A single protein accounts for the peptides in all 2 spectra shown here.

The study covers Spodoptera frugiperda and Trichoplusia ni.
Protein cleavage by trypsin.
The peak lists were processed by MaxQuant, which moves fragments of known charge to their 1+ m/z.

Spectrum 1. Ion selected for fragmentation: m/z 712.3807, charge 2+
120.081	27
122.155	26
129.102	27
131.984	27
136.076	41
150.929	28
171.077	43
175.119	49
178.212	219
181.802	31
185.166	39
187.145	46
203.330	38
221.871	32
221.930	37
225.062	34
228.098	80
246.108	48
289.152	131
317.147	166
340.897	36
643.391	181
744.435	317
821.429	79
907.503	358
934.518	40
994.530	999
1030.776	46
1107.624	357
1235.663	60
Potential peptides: {"STGALSYTGAIVGAR": "very strong"}
Identified fragments:
ion	m/z
y1	175.119
y7	643.391
y8	744.435
y9	907.503
y10	994.530
y11	1107.624
y13	1235.663
b3	246.108
b4	317.147
b2-H2O	171.077
b3-H2O	228.098
a4	289.152
imm(Y)	136.076

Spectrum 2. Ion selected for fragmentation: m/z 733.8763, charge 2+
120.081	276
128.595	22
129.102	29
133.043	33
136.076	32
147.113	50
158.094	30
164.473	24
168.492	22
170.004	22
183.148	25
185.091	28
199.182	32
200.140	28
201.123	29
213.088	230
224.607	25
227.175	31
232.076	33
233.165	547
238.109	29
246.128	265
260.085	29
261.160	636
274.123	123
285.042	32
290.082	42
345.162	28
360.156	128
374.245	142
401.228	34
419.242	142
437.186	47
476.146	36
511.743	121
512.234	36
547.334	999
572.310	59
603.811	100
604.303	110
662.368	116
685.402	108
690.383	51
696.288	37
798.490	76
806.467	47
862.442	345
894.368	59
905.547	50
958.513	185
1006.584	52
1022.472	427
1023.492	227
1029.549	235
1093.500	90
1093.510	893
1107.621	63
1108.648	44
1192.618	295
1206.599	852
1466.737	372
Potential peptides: {"FLLAC(cam)EADPFRK": "very strong"}
Identified fragments:
ion	m/z
y1	147.113
y4	547.334
y5	662.368
y7	862.442
y8	1022.472
y8++	511.743
y9	1093.510
y10	1206.599
b2	261.160
b3	374.245
y1-H2O	129.102
a2	233.165
int. DP-CO	185.091
int. LL-CO	199.182
int. DP	213.088
int. LL	227.175
int. AC(cam)	232.076
int. C(cam)E	290.082
int. LAC(cam)	345.162
int. DPF	360.156
int. PFR	401.228
int. C(cam)EAD	476.146
imm(F)	120.081
imm(C(cam))	133.043

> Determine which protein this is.
Ankyrin repeat domain-containing protein 17 isoform X1 (LOC113496677, A0A7E5VUF2, Trichoplusia ni).